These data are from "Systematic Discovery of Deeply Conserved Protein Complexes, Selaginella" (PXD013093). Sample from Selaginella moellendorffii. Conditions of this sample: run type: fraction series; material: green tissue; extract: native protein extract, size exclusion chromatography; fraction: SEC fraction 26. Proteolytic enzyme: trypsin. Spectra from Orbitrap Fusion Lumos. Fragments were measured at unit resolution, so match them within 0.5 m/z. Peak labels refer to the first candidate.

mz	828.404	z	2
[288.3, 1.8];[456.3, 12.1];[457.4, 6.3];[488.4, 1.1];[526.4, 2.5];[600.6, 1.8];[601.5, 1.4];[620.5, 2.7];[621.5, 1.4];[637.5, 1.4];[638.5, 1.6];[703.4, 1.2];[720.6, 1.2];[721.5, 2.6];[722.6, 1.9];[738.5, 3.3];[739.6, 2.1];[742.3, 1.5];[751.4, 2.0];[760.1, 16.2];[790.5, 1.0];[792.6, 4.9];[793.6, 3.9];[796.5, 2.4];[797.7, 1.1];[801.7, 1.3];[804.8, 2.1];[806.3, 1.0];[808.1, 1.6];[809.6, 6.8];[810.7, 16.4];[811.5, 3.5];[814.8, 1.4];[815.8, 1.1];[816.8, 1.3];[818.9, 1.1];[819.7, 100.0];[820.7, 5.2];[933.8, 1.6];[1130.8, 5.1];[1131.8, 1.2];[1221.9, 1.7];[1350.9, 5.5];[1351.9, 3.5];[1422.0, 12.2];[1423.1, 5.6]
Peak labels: 1422.0 = y(13)+, 760.1 = y(14)++, 819.7 = p-H2O++, 1423.1 = y(13)+ isotope
Best match: HPAESNSTTNESILR (0.99)
Elemental formula: C67H110N22O27; Monoisotopic mass: 1654.7911 Da; Matched intensity: 52%; Backbone bonds with an ion: 2 of 14; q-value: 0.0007; Observed mass: 1654.793 Da; Stretches of unproven order: A3-R15